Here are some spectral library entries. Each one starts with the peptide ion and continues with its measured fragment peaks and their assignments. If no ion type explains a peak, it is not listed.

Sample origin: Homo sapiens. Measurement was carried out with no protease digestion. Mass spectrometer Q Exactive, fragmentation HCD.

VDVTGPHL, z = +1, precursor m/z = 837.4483
70.066|19 <Imm-P>
72.082|34 <Imm-V>
74.061|4 <Imm-T>
86.097|45 <Imm-L/I>
110.072|17 <Imm-H>
132.102|7 <y1>
201.124|4 <int(VT)>
207.124|4 <int(PH-CO)>
235.119|17 <int(PH)>
269.161|38 <y2>
292.139|13 <int(GPH)>
366.213|97 <y3>
393.187|4 <int(TGPH)>
405.225|5 <y4-H2O>
423.235|97 <y4>
524.284|72 <y5>
605.343|7 <y6-H2O>
623.351|100 <y6>
678.361|25 <a7>
688.339|6 <b7-H2O>
706.349|48 <b7>
720.364|4 <y7-H2O>
738.372|7 <y7>
819.441|49 <precursor-H2O>
How sure: 99%

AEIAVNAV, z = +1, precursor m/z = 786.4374
72.081|17 <Imm-V>
86.097|31 <Imm-L/I>
171.113|8 <y2-H2O>
201.087|22 <b2>
284.198|5 <int(IAV)>
285.156|24 <y3-H2O>
303.166|10 <y3>
314.171|54 <b3>
356.193|15 <int(AVNA)>
357.213|9 <a4>
385.208|100 <b4>
402.235|9 <y4>
413.243|7 <int(EIAV)>
473.270|4 <y5>
484.276|27 <b5>
581.292|11 <b6-NH3>
598.320|7 <b6>
652.335|6 <b7-NH3>
669.357|23 <b7>
How sure: 99%

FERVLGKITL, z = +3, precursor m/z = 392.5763
84.045|4 <Imm-E-H2O>
84.081|8 <Imm-K-NH3>
86.097|72 <Imm-L/I>
120.081|100 <Imm-F>
132.102|18 <y1>
215.139|6 <y2-H2O>
233.149|14 <y2>
249.123|6 <a2>
299.208|6 <int(LGK)>
400.255|4 <int(GKIT)>
433.219|8 <b3>
450.307|7 <y8²⁺>
504.293|4 <a4>
505.823|8 <y9-H2O²⁺>
514.827|32 <y9²⁺>
531.350|14 <y5>
532.287|9 <b4>
How sure: 99%

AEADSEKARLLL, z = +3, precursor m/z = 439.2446
465.293|22 <y8²⁺>
522.807|17 <y9²⁺>
549.323|9 <y10-H2O²⁺>
558.325|100 <y10²⁺>
585.409|21 <y5>
613.841|22 <y11-H2O²⁺>
622.846|38 <y11²⁺>
713.504|14 <y6>
How sure: 99%

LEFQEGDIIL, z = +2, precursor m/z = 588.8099
86.097|100 <Imm-L/I>
120.081|6 <Imm-F>
132.102|22 <y1>
215.139|3 <a2>
227.175|2 <y2-H2O>
243.134|8 <b2>
245.186|11 <y2>
286.140|2 <int(GDI)>
390.202|2 <b3>
405.177|3 <int(EFQ)>
415.181|2 <int(EGDI)>
430.157|3 <int(QEGD)>
518.260|4 <b4>
647.302|3 <b5>
801.336|2 <b7-H2O>
802.322|2 <b7-NH3>
819.350|19 <b7>
904.438|3 <a8>
914.423|2 <b8-H2O>
915.413|2 <b8-NH3>
932.435|9 <b8>
How sure: 99%